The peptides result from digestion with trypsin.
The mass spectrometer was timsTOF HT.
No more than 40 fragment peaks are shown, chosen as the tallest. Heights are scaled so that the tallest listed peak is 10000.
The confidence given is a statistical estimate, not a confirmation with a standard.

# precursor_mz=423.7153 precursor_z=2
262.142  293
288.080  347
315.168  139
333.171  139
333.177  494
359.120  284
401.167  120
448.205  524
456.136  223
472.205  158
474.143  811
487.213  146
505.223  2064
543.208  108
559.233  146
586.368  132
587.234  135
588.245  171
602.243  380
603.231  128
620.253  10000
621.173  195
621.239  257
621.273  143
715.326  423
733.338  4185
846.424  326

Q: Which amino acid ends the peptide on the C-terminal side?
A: That is lysine (K).

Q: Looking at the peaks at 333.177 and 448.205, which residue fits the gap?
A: Spacing 115.028 -> aspartate (D), residue mass 115.027.

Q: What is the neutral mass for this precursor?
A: 845.416 Da, calculated as (m/z − 1.00728) × 2.

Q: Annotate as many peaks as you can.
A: y6 620.253, y7 733.338, y5 505.223, y4 448.205, y3 333.177, y7-H2O 715.326, y6-H2O 602.243, parent 846.424, y2 262.142, int. DGDA 359.120, y5-H2O 487.213, y3-H2O 315.168, y6-NH3 603.231, int. LDGD 401.167

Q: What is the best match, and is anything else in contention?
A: LLDGDADK (99%)

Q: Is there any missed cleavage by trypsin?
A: There are none.

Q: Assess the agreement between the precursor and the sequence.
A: The computed m/z is 423.7138; the error is therefore +3.5 ppm.

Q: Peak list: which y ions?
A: y2, y3, y4, y5, y6 and y7.

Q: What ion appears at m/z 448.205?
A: Ion y4 is the peak at m/z 448.205: the last 4 residues (DADK), charge 1+.